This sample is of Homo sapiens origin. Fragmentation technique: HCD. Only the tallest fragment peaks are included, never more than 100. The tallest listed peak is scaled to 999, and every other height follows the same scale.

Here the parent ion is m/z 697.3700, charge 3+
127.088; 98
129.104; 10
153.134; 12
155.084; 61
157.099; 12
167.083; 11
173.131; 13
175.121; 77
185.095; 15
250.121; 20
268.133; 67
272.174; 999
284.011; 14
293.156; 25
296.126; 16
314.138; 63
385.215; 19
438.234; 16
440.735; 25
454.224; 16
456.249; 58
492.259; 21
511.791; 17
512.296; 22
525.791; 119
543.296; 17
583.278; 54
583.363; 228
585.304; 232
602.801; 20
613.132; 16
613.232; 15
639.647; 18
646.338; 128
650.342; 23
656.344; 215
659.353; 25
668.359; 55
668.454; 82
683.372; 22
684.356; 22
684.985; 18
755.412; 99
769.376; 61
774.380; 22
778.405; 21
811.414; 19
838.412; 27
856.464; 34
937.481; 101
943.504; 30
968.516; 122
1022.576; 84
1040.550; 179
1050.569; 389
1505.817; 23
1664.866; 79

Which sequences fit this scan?
* GPPTVDRDVLPSTVAPTDPR: 99%

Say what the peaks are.
- a2, 127.09
- b2, 155.08
- int(PS-28), 157.10
- int(PS-18), 167.08
- y1, 175.12
- int(PS), 185.10
- y2, 272.17
- y5^2+, 293.16
- int(PTD-18), 296.13
- int(PTD), 314.14
- int(PSTV), 385.22
- int(PSTVA), 456.25
- b10^2+, 525.79
- y5, 585.30
- y6, 656.34
- b13-18^2+, 659.35
- b13^2+, 668.36
- y7, 755.41
- y15-17^2+, 811.41
- b8, 838.41
- y8, 856.46
- b9, 937.48
- y9, 943.50
- y18^2+, 968.52
- a10, 1022.58
- y10, 1040.55
- b10, 1050.57
- b15, 1505.82

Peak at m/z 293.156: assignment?
Ion y5^2+ is the peak at m/z 293.156: the last 5 residues (PTDPR), charge 2+.

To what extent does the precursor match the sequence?
Compared with the calculated m/z (697.3674), the error amounts to +3.7 ppm.